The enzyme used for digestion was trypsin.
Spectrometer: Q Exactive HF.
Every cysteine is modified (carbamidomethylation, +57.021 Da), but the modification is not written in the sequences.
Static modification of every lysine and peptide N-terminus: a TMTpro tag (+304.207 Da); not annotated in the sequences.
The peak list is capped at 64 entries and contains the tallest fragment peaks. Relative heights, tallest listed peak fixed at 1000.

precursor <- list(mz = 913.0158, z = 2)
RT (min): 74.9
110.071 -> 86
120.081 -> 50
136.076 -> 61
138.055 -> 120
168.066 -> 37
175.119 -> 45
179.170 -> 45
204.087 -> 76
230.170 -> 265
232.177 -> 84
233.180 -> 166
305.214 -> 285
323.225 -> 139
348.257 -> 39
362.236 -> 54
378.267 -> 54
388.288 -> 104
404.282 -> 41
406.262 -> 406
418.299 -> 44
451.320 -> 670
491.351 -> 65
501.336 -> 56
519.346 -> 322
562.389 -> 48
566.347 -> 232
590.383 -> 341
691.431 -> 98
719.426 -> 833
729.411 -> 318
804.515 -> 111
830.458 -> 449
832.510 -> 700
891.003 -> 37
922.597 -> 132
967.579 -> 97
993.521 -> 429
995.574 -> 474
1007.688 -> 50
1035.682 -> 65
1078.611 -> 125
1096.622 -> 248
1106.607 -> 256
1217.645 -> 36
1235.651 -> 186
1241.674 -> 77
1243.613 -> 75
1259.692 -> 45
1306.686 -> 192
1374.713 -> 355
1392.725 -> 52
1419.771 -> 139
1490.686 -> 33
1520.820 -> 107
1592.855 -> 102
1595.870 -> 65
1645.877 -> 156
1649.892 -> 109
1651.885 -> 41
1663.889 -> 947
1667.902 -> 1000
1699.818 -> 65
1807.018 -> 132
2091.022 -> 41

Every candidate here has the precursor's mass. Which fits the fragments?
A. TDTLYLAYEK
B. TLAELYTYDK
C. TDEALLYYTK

B, that is, TLAELYTYDK. The b and y ions that match come to 4 for A, 18 for B and 4 for C.

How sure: 0.99
Fragment matches: imm(Y) (136.08); tag ion (305.21); a1+ (378.27); b1+ (406.26); y1+ (451.32); a2+ (491.35); b2-H2O+ (501.34); b2+ (519.35); a3+ (562.39); y2+ (566.35); b3+ (590.38); a4+ (691.43); b4+ (719.43); y3+ (729.41); a5+ (804.52); y4+ (830.46); b5+ (832.51); a6+ (967.58); y5+ (993.52); b6+ (995.57); b7-H2O+ (1078.61); b7+ (1096.62); y6+ (1106.61); y7-H2O+ (1217.65); y7+ (1235.65); b8-H2O+ (1241.67); b8+ (1259.69); y8+ (1306.69); b9+ (1374.71); y9+ (1419.77)